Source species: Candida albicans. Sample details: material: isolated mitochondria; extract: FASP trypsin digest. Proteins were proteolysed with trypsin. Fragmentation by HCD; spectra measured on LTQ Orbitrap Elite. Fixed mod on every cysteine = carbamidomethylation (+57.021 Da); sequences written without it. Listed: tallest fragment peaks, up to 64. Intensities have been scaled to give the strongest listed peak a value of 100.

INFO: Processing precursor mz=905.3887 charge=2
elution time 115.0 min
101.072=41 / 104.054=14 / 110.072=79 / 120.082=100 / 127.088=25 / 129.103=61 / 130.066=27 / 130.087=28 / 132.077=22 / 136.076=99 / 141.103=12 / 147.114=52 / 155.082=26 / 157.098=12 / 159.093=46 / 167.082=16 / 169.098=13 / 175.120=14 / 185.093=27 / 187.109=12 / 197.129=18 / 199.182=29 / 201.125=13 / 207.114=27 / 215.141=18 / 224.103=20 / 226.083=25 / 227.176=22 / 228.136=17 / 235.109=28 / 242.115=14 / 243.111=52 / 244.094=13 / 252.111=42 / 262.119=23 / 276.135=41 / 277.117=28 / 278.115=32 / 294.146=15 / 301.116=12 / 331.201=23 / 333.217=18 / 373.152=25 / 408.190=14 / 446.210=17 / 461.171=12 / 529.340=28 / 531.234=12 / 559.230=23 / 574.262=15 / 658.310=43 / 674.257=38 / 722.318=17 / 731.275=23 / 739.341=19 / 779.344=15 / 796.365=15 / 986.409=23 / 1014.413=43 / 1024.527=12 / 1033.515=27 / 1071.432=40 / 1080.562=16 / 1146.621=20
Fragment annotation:
mz,ion
101.072,Q immonium
110.072,H immonium
120.082,F immonium
136.076,Y immonium
159.093,W immonium
224.103,internal GPS-H2O
242.115,internal GPS
252.111,b(2)
276.135,y(2)-H2O
277.117,y(2)-NH3
294.146,y(2)
408.190,y(3)
531.234,a(5)
559.230,b(5)
574.262,internal PSFNQ
674.257,b(6)
722.318,y(6)-NH3
731.275,b(7)
739.341,y(6)
779.344,y(7)-NH3
796.365,y(7)
1014.413,b(9)
1071.432,b(10)
Assignment: HNSGYDGPWGPSFNQF [99%]
PTMs: none | Share of listed intensity explained: 45% | Backbone bonds with an ion: 8 of 15 | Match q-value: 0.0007 | Protein match: Cytochrome c peroxidase, mitochondrial (CCP1, Q5AEN1) | Species: Candida albicans | Precursor neutral mass: 1808.763 Da